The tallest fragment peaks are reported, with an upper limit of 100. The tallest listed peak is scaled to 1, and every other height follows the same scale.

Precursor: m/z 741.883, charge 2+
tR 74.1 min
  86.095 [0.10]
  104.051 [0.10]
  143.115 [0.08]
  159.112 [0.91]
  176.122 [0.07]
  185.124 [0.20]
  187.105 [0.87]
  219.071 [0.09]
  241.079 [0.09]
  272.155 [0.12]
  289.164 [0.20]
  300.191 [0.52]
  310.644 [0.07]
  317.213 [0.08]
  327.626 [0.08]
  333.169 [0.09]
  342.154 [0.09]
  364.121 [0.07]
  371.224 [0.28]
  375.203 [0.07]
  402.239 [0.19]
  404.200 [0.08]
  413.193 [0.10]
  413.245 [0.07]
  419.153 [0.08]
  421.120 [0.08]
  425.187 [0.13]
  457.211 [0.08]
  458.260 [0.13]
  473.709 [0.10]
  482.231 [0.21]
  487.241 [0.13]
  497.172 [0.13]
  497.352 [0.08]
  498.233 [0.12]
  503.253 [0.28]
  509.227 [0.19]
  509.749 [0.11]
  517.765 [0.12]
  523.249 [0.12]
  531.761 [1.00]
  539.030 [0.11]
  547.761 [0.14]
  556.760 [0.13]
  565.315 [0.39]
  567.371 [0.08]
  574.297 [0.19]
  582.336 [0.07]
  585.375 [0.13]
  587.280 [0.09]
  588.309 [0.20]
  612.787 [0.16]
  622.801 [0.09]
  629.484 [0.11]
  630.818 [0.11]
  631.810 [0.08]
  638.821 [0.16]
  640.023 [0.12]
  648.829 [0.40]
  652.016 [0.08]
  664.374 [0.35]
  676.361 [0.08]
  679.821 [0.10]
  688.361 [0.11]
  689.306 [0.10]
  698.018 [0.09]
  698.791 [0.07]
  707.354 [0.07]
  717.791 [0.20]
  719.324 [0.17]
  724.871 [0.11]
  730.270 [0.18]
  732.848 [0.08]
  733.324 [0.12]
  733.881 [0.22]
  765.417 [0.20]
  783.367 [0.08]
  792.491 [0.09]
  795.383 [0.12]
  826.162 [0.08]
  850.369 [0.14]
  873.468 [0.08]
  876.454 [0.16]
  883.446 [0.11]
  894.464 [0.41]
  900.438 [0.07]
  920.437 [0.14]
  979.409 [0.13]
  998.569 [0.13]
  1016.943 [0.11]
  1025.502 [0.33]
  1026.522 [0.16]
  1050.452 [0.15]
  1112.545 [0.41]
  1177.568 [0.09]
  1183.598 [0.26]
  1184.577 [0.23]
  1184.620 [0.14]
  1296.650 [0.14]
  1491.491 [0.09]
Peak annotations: y2 +NR = 289.164, y3 +L = 402.239, y4 +Y = 565.315, y5 +V = 664.374, y6 +T = 765.417, y7 +E = 894.464, y8 +M = 1025.502, y9 +S = 1112.545, y9^2 = 556.760, y10 +A = 1183.598, y11 +L = 1296.650, y11^2 = 648.829, b2 +SV = 187.105, b3 +L = 300.191, b4 +A = 371.224, b5 +S = 458.260, y7-H2O = 876.454, y9-H2O^2 = 547.761, b9-H2O = 900.438, a2 = 159.112, imm. L/I = 86.095, imm. M = 104.051
Match: SVLASMETVYLNR, probability 0.99
Formula: C64H107N17O21S
Theoretical neutral mass: 1481.7548 Da
Matched intensity: 40%
Bond coverage: 10 of 12
Neutral mass: 1481.751 Da

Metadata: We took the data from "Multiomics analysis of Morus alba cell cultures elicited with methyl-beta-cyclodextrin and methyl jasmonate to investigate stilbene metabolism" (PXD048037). organism=Morus alba. Experimental condition: material: suspension culture cells; extract: total protein, phenol extraction, tryptic digest. The digestion used trypsin. Note that the data were acquired on 6550 iFunnel Q-TOF LC/MS with CID fragmentation.